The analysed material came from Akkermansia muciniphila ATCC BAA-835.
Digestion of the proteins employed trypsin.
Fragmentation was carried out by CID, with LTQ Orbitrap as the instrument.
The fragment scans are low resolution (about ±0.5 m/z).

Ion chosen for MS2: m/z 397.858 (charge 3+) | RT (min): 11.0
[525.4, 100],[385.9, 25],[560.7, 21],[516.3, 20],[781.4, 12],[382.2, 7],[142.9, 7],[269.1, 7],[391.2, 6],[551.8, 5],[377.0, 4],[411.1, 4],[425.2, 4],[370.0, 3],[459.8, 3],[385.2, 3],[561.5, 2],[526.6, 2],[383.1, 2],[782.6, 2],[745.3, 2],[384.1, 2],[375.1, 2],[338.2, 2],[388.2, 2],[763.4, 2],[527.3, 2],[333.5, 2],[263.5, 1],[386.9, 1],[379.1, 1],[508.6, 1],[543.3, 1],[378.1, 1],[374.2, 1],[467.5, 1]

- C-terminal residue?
  It is arginine (R).

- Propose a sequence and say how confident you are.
  AAMHPGTTSYR
Certainty: 99%

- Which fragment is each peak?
  - 142.9: b_2
- 382.2: y_7-H2O++
- 391.2: y_7++
- 411.1: b_4
- 425.2: y_3
- 459.8: y_8++
- 516.3: y_9-H2O++
- 525.4: y_9++
- 551.8: y_10-H2O++
- 560.7: y_10++
- 781.4: y_7
- 782.6: y_7 isotope

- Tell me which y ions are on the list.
  y3, y7, y8, y9 and y10.

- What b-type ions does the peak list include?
  b2 and b4.

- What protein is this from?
  Dihydroorotase, multifunctional complex type (Amuc_0111, B2ULR2), residues 190 to 200.